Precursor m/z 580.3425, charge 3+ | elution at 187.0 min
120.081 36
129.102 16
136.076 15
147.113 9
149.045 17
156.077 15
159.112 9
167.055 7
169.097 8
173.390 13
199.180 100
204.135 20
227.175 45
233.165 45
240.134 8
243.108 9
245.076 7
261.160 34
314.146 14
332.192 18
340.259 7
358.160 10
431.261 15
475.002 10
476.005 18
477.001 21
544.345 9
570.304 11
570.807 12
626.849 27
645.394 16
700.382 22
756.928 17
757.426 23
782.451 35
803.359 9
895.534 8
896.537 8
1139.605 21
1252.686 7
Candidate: IILFIDEIHTIVGAGK - unlikely or IILFIDELHTIVGAGK - unlikely or ILLFIDEIHTIVGAGK - unlikely
Mass alone cannot separate the I and L versions.
Peak annotations (best match):
mz,ion
120.081,F immonium
129.102,y1-H2O
147.113,y1
199.180,a2
204.135,y2
227.175,b2
233.165,LF-CO internal
245.076,DE internal
261.160,LF internal
332.192,y4
340.259,b3
358.160,IDE internal
431.261,y5
544.345,y6
570.304,y11^2
570.807,y11^2 isotope
626.849,y12^2
645.394,y7
700.382,y13^2
756.928,y14^2
757.426,y14^2 isotope
782.451,y8
895.534,y9
896.537,y9 isotope
1139.605,y11
1252.686,y12

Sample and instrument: Experimental condition: organism: human gut microbiota; material: fecal microbes (stool). The digesting enzyme was trypsin. Acquisition details: instrument Orbitrap Fusion, fragmentation HCD.